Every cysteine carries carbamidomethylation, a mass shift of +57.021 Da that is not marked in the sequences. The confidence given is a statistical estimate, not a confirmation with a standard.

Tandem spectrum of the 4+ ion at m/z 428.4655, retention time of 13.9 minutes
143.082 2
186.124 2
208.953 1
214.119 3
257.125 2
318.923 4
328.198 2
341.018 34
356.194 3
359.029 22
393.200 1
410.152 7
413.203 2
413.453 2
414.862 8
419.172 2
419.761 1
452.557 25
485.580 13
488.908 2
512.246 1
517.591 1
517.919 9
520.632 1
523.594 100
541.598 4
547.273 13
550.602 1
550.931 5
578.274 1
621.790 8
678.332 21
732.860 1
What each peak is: {"b2": 143.08, "int KG": 186.12, "int NV": 214.12, "b3": 257.13, "a4": 328.20, "b4": 356.19, "y11(3+)": 414.86, "y12(3+)": 452.56, "y13(3+)": 485.58, "y14(3+)": 523.59, "y15(3+)": 547.27, "y10(2+)": 578.27, "y11(2+)": 621.79, "y12(2+)": 678.33}
Peptide: AANVLSEHAEVDKGDR
Match probability: 90%
Elemental formula: C70H115N23O27
Calculated monoisotopic mass: 1709.8333 Da
Matched intensity: 67%
Bond coverage: 6 of 15
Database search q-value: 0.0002
Order not shown by the fragments: E7-R16

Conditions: The sample under study is from Staphylococcus aureus. Experimental condition: strain: USA300 JE2; material: cells; medium: tryptic soy agar with 100 mM MgCl2; time: 24 h growth; extract: streptavidin enrichment of probe-labelled proteins. The peptides come from proteins digested with trypsin. Fragment spectra were generated by CID and measured on LTQ Orbitrap.